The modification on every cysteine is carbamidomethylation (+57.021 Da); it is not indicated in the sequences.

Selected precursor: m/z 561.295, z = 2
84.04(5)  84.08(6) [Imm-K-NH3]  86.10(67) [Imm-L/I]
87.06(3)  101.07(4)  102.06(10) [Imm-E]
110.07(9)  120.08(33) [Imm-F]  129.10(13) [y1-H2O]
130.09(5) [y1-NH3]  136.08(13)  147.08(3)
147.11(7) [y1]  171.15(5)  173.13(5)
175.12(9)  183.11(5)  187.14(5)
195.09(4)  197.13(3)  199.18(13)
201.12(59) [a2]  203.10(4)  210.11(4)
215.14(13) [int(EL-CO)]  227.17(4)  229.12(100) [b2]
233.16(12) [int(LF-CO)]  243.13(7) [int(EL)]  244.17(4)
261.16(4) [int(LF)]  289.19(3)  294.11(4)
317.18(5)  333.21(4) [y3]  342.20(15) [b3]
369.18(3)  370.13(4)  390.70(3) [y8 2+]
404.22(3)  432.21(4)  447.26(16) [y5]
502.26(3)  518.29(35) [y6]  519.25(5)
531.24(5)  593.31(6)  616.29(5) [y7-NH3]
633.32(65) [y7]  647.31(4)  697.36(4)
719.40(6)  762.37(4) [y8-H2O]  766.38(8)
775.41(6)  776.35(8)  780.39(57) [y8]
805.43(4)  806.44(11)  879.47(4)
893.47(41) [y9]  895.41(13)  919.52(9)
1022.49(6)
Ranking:
1. VELFN[+0.9840]AGGSVK	0.99
Explained intensity: 72%
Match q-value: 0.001
Taxon: Sordaria macrospora
Neutral mass: 1120.575 Da
Residues the ladder does not order: V1-E2, S9-V10

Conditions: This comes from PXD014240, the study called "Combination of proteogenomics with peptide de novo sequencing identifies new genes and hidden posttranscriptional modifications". This sample is of Sordaria macrospora origin. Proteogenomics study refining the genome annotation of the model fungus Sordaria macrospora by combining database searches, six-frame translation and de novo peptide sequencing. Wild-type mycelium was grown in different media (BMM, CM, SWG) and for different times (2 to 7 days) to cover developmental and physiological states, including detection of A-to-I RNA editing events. Experimental condition: strain: R19027 (wild type); genotype: wild type; genome: PRJNA391581; material: mycelium; time: 7 days; medium: BMM liquid medium; method: trypsin digestion, pH 8. Peptides were generated by digestion with trypsin.